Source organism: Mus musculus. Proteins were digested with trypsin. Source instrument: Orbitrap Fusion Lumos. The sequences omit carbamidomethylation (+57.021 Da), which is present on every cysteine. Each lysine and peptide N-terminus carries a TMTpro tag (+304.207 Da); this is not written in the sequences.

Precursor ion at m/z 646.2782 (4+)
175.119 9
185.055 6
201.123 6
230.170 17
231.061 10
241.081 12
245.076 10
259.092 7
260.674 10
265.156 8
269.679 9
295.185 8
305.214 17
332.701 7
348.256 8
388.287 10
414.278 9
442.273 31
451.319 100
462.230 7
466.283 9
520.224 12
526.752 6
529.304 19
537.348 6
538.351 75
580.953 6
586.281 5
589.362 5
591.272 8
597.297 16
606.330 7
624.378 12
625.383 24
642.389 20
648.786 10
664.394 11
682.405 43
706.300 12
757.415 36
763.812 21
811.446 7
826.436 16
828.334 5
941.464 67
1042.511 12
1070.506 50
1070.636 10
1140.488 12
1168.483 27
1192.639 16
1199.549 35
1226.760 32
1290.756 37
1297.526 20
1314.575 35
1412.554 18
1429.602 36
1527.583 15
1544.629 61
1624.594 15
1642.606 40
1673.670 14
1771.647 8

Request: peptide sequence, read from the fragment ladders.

Precursor: m/z 646.2782; charge: 4+; neutral mass: 2581.084 Da.

y ladder from the C-terminus, baseline water + proton = 19.018:
y1 451.319: +432.301 = K(+304.21)
y2 538.351: +87.032 = S
y3 625.383: +87.032 = S
y4 682.405: +57.022 = G
y5 811.446: +129.041 = E
The gap from the last y ion to the whole peptide (MH+) is 1770.64, which corresponds to a stretch that the mass alone does not identify

b ions read from the N-terminal end; the starting point is a proton (1.007):
b1 442.273: +441.266 = H with the terminal +304.21
b2 529.304: +87.031 = S
b3 642.389: +113.085 = L/I
b4 757.415: +115.026 = D
b ion 1168.483: +411.068 = a stretch that the mass alone does not identify
b ion 1297.526: +129.043 = E
b ion 1412.554: +115.028 = D
b ion 1527.583: +115.029 = D
b ion 1642.606: +115.023 = D
b ion 1771.647: +129.041 = E

These singly charged ions give only part of the sequence: HSLD[411.068]EDDDEEGSSK. I and L are not distinguished.

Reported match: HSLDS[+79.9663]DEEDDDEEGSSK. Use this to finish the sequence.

- S[+79.9663]DE: calculated 411.068, observed 411.068
Its calculated mass is 2581.084 Da, and the precursor gives 2581.084.

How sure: 0.99
Ion assignments:
201.12,internal-SL
231.06,internal-DD
241.08,internal-EE-H2O
245.08,internal-DE
259.09,internal-EE
260.67,y2-H2O^2+
265.16,b2^2+
269.68,y2^2+
305.21,intact tag
332.70,y4-H2O^2+
414.28,a1
442.27,b1
451.32,y1
462.23,y6-NH3^2+
520.22,b6^2+
529.30,b2
538.35,y2
624.38,b3-H2O
625.38,y3
642.39,b3
664.39,y4-H2O
682.41,y4
757.42,b4
763.81,y11-NH3^2+
811.45,y5
826.44,b5-H3PO4
941.46,b6-H3PO4
1070.51,b7-H3PO4
1140.49,a7
1168.48,b7
1199.55,b8-H3PO4
1297.53,b8
1314.58,b9-H3PO4
1412.55,b9
1429.60,b10-H3PO4
1527.58,b10
1544.63,b11-H3PO4
1624.59,b11-H2O
1642.61,b11
1673.67,b12-H3PO4
1771.65,b12